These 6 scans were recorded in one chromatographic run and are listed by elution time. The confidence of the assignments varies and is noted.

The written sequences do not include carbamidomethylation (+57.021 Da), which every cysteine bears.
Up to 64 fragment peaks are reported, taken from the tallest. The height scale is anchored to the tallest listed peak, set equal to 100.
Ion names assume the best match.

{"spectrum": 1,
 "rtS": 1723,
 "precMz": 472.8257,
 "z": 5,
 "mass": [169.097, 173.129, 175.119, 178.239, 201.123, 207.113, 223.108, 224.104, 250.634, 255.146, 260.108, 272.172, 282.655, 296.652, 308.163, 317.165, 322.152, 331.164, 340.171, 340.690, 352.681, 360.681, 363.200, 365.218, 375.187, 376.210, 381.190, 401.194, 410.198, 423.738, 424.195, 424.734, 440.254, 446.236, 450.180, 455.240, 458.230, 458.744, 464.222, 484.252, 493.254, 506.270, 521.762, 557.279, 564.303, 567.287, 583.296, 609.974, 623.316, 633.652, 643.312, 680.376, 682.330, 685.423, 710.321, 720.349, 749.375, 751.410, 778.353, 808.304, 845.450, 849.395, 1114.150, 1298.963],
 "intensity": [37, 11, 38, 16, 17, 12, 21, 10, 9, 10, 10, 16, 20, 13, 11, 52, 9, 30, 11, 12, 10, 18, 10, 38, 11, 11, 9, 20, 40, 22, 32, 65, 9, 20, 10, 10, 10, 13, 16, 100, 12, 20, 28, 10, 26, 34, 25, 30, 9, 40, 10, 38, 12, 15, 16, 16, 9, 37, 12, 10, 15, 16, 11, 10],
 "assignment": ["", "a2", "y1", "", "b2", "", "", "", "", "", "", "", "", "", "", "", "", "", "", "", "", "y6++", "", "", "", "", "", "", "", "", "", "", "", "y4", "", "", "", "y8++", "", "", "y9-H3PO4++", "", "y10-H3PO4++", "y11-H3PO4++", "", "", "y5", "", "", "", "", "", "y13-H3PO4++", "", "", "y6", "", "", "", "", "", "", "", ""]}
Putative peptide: LSYAGGRPPSYAGS[Phospho]PVHHAAER [good, 90%]
Modifications: phosphorylation on S14 | Elemental formula: C100H151N32O33P | Protein: SRC kinase signaling inhibitor 1 (Srcin1, Q9QWI6) | Order not shown by the fragments: L1-S2, Y3-S14, P15-V16, A19-E21

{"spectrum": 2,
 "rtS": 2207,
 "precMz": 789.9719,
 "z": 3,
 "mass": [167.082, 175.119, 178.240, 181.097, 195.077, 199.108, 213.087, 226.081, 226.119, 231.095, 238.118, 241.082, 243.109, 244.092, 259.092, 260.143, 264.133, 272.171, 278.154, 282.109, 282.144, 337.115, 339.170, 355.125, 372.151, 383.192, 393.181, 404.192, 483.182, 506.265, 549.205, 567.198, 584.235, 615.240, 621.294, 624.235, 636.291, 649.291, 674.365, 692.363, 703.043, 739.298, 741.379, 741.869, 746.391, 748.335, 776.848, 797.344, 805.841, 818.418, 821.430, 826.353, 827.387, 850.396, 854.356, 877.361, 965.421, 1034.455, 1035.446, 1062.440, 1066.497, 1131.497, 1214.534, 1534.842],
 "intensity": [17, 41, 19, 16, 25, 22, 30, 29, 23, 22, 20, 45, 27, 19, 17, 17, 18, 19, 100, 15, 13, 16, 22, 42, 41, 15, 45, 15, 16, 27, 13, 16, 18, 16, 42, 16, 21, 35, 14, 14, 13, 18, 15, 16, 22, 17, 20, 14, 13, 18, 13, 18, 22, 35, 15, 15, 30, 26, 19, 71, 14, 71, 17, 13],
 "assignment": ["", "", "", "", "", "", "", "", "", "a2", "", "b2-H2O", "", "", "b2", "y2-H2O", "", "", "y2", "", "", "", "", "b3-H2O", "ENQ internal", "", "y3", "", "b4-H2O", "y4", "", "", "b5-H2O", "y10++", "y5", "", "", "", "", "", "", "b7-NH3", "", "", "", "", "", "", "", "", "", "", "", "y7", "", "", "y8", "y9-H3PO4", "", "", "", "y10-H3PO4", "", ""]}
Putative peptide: EENQTGPTTT[Phospho]PS[Phospho]DTQDLDMK [tentative, 45%]; or EENQTGPT[Phospho]TTPS[Phospho]DTQDLDMK [speculative, 25%]; or EENQTGPTT[Phospho]TPS[Phospho]DTQDLDMK [speculative, 10%]; or EENQT[Phospho]GPTTTPS[Phospho]DTQDLDMK [speculative, 10%]
The doubt is over which residue is modified.
Protein: Paralemmin-1 (Palm, Q9Z0P4)

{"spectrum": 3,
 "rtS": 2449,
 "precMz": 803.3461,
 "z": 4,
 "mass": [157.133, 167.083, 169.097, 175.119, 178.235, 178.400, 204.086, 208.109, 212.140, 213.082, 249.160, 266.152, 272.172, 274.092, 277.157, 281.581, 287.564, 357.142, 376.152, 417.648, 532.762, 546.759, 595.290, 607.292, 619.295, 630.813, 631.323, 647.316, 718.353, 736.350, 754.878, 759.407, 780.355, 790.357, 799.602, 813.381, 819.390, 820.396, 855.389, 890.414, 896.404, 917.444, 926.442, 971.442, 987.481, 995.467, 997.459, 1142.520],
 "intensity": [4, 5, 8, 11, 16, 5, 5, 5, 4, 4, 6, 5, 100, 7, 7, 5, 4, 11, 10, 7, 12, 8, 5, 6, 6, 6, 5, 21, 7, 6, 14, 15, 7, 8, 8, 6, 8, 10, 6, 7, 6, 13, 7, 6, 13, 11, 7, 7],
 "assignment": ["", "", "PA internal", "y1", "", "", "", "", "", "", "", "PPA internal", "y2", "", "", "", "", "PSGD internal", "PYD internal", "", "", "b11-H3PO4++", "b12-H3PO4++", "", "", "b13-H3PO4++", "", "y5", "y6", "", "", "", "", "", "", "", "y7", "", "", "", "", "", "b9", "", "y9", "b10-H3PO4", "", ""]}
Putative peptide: AAKPCPTEAS[Phospho]PPAAS[Phospho]PSGDSSPPATAPYDPR [tentative, 40%]; or AAKPCPTEAS[Phospho]PPAASPSGDSS[Phospho]PPATAPYDPR [speculative, 30%]; or AAKPCPTEAS[Phospho]PPAASPSGDS[Phospho]SPPATAPYDPR [speculative, 10%]; or AAKPCPTEAS[Phospho]PPAASPS[Phospho]GDSSPPATAPYDPR [speculative, 10%]
The doubt is over which residue is modified.
Protein: Zinc finger CCCH domain-containing protein 4 (Zc3h4, Q6ZPZ3)

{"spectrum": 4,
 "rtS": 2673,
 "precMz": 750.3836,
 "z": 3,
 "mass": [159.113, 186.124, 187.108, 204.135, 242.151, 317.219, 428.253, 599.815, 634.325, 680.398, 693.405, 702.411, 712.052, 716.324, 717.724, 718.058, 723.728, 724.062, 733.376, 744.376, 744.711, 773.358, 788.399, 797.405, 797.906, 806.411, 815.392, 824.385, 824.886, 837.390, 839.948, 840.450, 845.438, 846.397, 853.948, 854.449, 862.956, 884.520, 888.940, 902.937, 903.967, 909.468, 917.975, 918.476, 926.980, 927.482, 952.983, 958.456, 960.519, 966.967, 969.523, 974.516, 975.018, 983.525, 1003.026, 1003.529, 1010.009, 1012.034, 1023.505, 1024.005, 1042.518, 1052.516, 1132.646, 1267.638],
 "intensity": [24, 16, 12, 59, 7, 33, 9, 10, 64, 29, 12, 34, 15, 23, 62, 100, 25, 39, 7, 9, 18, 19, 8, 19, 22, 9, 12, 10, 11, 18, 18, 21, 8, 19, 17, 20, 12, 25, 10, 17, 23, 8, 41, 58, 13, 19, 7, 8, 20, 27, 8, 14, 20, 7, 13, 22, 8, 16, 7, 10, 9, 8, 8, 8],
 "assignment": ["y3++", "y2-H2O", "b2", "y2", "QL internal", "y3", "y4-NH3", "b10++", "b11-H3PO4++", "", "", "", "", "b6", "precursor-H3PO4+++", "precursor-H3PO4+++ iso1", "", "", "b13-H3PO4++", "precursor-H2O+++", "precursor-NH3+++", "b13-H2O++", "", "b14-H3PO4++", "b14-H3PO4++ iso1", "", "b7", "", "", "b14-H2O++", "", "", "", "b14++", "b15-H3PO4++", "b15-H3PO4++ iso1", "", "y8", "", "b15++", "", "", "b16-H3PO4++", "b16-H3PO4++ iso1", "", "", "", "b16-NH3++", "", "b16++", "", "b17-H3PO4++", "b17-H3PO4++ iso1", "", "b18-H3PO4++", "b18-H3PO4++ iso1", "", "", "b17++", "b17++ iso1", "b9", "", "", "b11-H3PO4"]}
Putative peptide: SVEERDVINRS[Phospho]PTQLQLGK [firm, 99%]
Modifications: phosphorylation on S11 | Elemental formula: C91H158N29O35P | Protein: Rho GTPase-activating protein 32 (Arhgap32, Q811P8) | Order not shown by the fragments: S1-V2, E3-D6, I8-N9, P12-Q14, G18-K19

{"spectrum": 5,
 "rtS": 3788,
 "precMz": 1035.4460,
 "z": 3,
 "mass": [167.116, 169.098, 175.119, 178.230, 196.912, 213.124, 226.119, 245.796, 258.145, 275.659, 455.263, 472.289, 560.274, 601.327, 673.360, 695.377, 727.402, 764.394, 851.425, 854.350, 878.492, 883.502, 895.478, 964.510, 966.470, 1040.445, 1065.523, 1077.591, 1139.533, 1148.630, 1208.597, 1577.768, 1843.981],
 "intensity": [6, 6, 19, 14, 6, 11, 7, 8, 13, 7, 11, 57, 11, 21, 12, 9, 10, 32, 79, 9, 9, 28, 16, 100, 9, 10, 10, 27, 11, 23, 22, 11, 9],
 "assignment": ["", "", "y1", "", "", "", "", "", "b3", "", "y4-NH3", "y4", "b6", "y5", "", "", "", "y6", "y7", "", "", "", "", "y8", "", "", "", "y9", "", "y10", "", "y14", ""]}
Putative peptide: GVTSNTSDS[Phospho]ES[Phospho]SSKGQEDAILSYEPVTR [speculative, 5%]; or GVTSNTSDS[Phospho]ESS[Phospho]SKGQEDAILSYEPVTR [speculative, 5%]; or GVTSNTS[Phospho]DS[Phospho]ESSSKGQEDAILSYEPVTR [speculative, 5%]; or GVTSNTS[Phospho]DSES[Phospho]SSKGQEDAILSYEPVTR [speculative, 5%]; or something else [fair, 80%]
The doubt is over which residue is modified.

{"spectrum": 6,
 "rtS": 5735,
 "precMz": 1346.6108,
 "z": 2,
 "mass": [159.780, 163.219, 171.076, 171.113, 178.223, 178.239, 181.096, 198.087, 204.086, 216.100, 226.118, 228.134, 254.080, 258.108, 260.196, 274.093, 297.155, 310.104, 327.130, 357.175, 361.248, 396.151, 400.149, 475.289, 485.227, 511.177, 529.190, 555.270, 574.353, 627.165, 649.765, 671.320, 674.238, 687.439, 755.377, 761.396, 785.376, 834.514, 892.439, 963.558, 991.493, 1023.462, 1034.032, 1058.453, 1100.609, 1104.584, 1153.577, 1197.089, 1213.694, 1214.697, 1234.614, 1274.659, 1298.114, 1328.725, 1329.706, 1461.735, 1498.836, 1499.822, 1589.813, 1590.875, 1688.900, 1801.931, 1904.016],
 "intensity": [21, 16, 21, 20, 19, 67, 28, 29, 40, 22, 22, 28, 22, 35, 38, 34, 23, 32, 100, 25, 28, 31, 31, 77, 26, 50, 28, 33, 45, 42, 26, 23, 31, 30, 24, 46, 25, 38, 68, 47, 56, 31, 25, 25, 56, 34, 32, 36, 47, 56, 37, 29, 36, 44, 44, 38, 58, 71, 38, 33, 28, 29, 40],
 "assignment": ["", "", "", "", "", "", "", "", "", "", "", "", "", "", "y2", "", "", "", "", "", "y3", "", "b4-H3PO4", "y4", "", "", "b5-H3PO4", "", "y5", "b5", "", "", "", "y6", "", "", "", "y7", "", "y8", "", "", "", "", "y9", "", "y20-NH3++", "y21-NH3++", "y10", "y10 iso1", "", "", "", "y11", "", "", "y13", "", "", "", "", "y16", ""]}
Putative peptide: DS[Phospho]SQEYTDSTGIDLHEFLVNTLK [tentative, 50%]; or DSS[Phospho]QEYTDSTGIDLHEFLVNTLK [tentative, 50%]
The doubt is over which residue is modified.

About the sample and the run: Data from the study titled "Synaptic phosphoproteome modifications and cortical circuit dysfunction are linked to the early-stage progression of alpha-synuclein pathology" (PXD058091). The analysed material came from Mus musculus. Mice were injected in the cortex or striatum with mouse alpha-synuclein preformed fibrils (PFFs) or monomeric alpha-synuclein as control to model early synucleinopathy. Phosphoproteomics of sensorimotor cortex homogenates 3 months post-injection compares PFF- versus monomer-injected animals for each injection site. Experimental condition: strain: C57; material: sensorimotor cortex homogenate; treatment: alpha-synuclein preformed fibrils; time: 3 months post-injection; extract: phosphopeptide enrichment (PolyMAC). Proteins were cut into peptides with trypsin. Precursors were fragmented using HCD; instrument: Orbitrap Fusion Lumos.